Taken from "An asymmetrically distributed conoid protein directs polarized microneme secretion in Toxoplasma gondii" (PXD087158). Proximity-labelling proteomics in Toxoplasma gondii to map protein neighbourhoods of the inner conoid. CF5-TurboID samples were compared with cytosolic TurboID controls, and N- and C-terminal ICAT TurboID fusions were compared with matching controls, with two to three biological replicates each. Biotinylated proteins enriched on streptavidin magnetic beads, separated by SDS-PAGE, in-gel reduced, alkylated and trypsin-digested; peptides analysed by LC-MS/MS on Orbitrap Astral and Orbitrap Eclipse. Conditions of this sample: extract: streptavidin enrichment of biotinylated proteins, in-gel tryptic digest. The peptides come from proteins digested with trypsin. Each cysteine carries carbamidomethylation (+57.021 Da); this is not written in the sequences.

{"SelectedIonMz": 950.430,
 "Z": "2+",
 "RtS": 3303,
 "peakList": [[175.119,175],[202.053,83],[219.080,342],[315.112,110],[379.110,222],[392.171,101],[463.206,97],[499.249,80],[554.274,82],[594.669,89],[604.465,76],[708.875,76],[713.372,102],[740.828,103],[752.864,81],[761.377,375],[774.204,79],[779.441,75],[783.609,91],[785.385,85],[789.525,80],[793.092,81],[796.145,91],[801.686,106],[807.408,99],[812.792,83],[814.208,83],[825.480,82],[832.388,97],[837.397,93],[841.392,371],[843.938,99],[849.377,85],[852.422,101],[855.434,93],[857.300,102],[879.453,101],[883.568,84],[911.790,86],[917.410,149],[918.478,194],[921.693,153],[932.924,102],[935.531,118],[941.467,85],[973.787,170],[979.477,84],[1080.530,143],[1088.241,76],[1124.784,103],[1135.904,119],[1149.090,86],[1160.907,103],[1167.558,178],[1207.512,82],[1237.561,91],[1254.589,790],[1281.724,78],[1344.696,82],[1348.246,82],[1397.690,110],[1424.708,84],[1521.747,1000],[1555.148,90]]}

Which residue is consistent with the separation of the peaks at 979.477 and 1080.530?
The gap comes to 101.053. The residue that fits is threonine (T), residue mass 101.048.

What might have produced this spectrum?
AM[Oxidation]CPGISSTFQQLAGCR
Probability correct: 0.99

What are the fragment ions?
175.12: y(1)
219.08: b(2)
315.11: b(3)-CH4SO
379.11: b(3)
392.17: y(3)
463.21: y(4)
752.86: y(14)-NH3++
761.38: y(14)++
832.39: y(15)-H2O++
841.39: y(15)++
979.48: y(8)
1080.53: y(9)
1167.56: y(10)
1237.56: y(11)-NH3
1254.59: y(11)
1521.75: y(14)

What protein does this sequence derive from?
Pyrophosphate--fructose 6-phosphate 1-phosphotransferase (PFKII, A0A125YKV6), residues 836 to 852.